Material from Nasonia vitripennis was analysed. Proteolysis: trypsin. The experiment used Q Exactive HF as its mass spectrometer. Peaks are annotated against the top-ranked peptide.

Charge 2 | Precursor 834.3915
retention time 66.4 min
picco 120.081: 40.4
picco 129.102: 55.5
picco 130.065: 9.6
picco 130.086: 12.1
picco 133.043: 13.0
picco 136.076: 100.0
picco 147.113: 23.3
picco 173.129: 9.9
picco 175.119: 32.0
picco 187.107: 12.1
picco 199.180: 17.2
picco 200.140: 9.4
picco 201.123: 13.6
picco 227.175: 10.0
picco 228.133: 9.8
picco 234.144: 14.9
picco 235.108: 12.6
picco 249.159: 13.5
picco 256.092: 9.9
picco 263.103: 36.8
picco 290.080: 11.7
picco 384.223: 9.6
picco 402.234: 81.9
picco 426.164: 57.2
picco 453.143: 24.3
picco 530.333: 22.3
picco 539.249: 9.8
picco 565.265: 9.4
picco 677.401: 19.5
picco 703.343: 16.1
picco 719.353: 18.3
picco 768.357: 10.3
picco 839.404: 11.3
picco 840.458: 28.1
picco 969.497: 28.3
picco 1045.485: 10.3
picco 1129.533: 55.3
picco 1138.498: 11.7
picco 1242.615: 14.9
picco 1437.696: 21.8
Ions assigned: 147.113 y1; 234.144 y2; 402.234 y4; 530.333 y5; 677.401 y6; 840.458 y7; 969.497 y8; 1129.533 y9; 565.265 y9++; 1242.615 y10; 703.343 y11++; 263.103 b2; 426.164 b3; 539.249 b4; 129.102 y1-H2O; 130.086 y1-NH3; 384.223 y4-H2O; 235.108 a2; 290.080 internal-C[+57.0215]E; 453.143 internal-C[+57.0215]EY; 120.081 imm. F; 133.043 imm. C(cam); 136.076 imm. Y
Candidates, best first:
#1 FDYLC[+57.0215]EYFKPASK [very high, 99%]
Mods: carbamidomethylation on C5; Chemical formula: C79H110N16O22S; Precursor error: -1.0 ppm; Bonds covered: 10 of 12; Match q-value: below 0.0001; Organism: Nasonia vitripennis; Neutral mass: 1666.768 Da; Order not fixed by the main ion series: F1-D2, P10-A11